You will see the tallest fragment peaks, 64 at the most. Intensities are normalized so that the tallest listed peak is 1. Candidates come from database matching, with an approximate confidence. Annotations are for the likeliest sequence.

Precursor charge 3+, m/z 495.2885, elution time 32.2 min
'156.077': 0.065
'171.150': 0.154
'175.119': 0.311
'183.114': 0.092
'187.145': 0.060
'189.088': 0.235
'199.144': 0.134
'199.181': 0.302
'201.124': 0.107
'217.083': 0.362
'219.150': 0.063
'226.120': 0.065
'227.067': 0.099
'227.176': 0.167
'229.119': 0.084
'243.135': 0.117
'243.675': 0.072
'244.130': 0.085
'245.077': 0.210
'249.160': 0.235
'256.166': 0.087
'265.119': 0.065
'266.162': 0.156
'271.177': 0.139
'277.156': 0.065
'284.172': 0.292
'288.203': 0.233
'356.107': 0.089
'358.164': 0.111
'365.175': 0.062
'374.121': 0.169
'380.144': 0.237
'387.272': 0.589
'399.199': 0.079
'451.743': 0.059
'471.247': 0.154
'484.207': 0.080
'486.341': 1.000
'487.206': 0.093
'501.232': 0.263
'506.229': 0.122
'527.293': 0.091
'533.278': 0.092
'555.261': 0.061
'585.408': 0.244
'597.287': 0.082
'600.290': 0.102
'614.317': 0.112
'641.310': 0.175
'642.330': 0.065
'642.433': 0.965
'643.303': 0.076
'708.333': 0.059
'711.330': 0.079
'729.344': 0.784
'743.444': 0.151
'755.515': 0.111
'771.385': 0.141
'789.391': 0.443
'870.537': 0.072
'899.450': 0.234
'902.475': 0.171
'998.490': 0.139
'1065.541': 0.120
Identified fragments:
mz,ion
175.119,y1
288.203,y2
387.272,y3
486.341,y4
243.675,y4^2+
585.408,y5
642.433,y6
755.515,y7
870.537,y8
244.130,b2
501.232,b4
614.317,b5
729.344,b6
365.175,b6^2+
899.450,b8
271.177,y2-NH3
226.120,b2-H2O
484.207,b4-NH3
597.287,b5-NH3
711.330,b6-H2O
171.150,int. VV-CO
199.144,int. VV
201.124,int. ID-CO
217.083,int. DE-CO
227.067,int. DE-H2O
229.119,int. ID
245.077,int. DE
256.166,int. GVV
Best candidate: KDEQIDIGVVVIR (confidence 99%)
Formula: C65H114N18O21
Calculated mass: 1482.8406 Da
Intensity explained: 58%
Bonds covered: 10 of 12
Neutral mass: 1482.844 Da
Order not shown by the fragments: K1-D2, E3-Q4
Further peaks fit a co-eluting peptide: LLEDEVSEYIFDKDHK [z=4] - b2 227.176, y2 284.172, y3 399.199, b4 471.247, y4 527.293, b5 600.290, y6 789.391, y7 902.475, y8 1065.541

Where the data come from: The sample: organism: Plasmodium falciparum; strain: NF54; extract: streptavidin pull-down of biotinylated proteins; method: nanoLC-MS/MS Orbitrap Exploris 480 DDA positive mode. The peptides come from proteins digested with trypsin. Peptides were fragmented with HCD.